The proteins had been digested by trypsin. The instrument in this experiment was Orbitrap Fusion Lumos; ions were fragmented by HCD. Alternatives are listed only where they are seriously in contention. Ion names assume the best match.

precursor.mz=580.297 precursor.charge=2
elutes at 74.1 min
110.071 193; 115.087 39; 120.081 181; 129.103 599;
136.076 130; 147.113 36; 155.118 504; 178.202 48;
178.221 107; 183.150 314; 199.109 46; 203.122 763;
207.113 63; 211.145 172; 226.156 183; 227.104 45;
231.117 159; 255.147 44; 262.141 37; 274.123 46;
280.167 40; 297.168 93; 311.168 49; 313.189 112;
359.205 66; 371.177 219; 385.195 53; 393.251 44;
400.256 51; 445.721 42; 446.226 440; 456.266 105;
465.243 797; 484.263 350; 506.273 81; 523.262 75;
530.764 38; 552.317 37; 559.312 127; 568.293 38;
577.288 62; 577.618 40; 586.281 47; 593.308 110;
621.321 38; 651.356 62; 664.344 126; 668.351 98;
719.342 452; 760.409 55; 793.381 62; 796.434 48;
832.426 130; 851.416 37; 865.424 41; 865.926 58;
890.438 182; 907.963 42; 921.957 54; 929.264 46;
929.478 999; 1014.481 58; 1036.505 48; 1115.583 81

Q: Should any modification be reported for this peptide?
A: Yes, the peptide carries carbamidomethylation on C5.

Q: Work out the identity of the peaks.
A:
  183.15 internal PI-CO
  203.12 a2+
  211.15 internal PI
  231.12 b2+
  262.14 y2+
  274.12 internal IC[Carbamidomethyl]
  313.19 internal PSK
  371.18 internal PIC[Carbamidomethyl]
  446.23 y4+
  465.24 y8++
  484.26 internal PIC[Carbamidomethyl]L
  530.76 y9++
  559.31 y5+
  668.35 internal PIC[Carbamidomethyl]LPS
  719.34 y6+
  832.43 y7+
  929.48 y8+

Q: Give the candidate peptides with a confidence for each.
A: VMPIC[Carbamidomethyl]LPSKD (confidence 0.99)

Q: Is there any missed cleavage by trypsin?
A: No cut occurred after K9, so the count is 1.

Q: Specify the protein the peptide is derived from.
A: Peptidase S1 domain-containing protein (EGK_12957, G7NQN4), residues 243 to 252 (other genes whose proteins hold it: 4).